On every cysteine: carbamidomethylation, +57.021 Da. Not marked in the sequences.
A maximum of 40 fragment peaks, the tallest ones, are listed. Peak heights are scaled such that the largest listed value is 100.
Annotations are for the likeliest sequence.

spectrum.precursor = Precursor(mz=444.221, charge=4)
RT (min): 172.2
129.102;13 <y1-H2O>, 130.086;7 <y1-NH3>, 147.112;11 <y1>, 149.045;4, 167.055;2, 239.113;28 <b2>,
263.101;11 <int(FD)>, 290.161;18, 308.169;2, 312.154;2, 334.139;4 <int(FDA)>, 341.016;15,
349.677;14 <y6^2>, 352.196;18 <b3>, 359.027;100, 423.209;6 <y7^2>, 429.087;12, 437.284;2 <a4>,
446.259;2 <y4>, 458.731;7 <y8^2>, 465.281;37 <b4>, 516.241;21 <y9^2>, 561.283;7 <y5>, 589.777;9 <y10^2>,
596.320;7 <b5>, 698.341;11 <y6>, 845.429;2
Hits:
  HTLLMFDAFHDVAEK (confident)
Calculated monoisotopic mass: 1772.8556 Da | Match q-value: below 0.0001 | From protein: Aconitate hydratase B (acnB, Q88KF1) | Organism: Pseudomonas putida

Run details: The sample originates from Pseudomonas putida KT2440. Recorded for this sample: strain: PaW85 (KT2440 isogenic); material: whole cells; genotype: truA deletion; medium: M9 glucose + casamino acids; time: mid-log phase. For digestion, trypsin was used. Recorded on LTQ Orbitrap XL.